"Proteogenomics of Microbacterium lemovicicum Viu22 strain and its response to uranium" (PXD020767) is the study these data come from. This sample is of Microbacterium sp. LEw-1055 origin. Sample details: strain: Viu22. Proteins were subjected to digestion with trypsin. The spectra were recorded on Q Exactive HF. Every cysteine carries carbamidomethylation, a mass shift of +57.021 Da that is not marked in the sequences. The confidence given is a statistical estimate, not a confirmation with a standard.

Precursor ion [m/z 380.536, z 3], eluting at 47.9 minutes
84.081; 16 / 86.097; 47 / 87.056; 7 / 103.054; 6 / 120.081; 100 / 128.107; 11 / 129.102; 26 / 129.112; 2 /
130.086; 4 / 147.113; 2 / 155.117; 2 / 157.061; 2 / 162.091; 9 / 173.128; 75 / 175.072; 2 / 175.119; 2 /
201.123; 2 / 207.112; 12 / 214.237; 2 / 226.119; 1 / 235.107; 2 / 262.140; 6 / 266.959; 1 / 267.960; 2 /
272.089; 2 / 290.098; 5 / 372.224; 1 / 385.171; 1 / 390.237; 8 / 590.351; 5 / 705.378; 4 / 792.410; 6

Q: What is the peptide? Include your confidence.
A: SIFSDSIKDK (95%)

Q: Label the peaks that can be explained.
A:
84.081  imm K-17
86.097  imm L/I
120.081  imm F
129.102  y1-18
130.086  y1-17
147.113  y1
173.128  a2
201.123  b2
207.112  int FS-28
235.107  int FS
262.140  y2
272.089  int SDS-18
290.098  int SDS
372.224  y3-18
390.237  y3
590.351  y5
705.378  y6
792.410  y7

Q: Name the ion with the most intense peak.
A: Assignment for m/z 120.081: imm F, i.e. the immonium ion of phenylalanine.

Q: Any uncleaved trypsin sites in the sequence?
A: 1 left uncut: after K8.